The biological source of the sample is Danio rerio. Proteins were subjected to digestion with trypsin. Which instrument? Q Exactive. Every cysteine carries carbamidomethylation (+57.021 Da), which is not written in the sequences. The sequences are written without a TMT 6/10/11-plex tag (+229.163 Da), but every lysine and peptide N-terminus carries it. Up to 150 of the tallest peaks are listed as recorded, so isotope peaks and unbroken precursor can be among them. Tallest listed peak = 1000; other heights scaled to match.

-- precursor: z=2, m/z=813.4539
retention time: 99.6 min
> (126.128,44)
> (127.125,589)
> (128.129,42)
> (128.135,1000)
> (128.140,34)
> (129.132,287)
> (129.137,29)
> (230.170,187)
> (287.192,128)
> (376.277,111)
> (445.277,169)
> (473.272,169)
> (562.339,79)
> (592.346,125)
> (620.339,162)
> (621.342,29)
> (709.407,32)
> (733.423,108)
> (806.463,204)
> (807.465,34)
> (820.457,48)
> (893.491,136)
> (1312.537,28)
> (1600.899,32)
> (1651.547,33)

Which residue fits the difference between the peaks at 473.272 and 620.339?
The residue mass of phenylalanine (F) is 147.068, which matches the gap of 147.067.

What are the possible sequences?
GWFISPFGEK - 99%

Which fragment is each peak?
126.128  reporter
127.125  reporter
128.129  reporter
128.135  reporter
128.140  reporter
129.132  reporter
129.137  reporter
230.170  intact tag
287.192  b1+
376.277  y1+
445.277  a2+
473.272  b2+
562.339  y3+
592.346  a3+
620.339  b3+
621.342  b3+ 13C
709.407  y4+
733.423  b4+
806.463  y5+
807.465  y5+ 13C
820.457  b5+
893.491  y6+

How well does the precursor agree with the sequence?
Theoretical m/z 813.4582; mass error -5.3 ppm.

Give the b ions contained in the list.
b1, b2, b3, b4 and b5.

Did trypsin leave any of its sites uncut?
No site was missed.